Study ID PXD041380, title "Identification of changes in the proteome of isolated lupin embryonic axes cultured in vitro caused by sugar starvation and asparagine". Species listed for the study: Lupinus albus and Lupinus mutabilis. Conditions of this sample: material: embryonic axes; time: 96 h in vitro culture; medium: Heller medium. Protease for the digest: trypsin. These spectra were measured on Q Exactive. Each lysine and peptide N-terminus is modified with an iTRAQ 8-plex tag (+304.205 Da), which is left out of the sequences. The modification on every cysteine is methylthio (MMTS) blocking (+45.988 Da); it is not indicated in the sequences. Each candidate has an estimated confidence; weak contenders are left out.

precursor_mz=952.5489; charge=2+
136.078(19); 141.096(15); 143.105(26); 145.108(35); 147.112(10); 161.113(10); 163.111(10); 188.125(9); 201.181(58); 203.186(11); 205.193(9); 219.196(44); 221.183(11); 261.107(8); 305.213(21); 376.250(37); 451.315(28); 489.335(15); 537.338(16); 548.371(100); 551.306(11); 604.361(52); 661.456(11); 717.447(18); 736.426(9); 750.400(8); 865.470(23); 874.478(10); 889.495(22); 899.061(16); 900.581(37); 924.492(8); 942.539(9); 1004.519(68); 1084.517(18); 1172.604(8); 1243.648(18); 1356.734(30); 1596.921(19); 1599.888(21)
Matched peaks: 451.315 y1 +K, 548.371 y2 +P, 661.456 y3 +L, 900.581 y6 +PAA, 376.250 b1 +A, 489.335 b2 +L, 604.361 b3 +D, 717.447 b4 +I, 889.495 b6 +GD, 1004.519 b7 +D, 1172.604 b9 +PA, 1243.648 b10 +A, 1356.734 b11 +L, 305.213 cleaved tag
ID: ALDIGDDPAALPK
Confidence: 99%
Other possibilities: n/a
Calculated mass: 1903.0876 Da
Explained intensity: 51%
Cleavages seen: 10 of 12
Precursor neutral mass: 1903.083 Da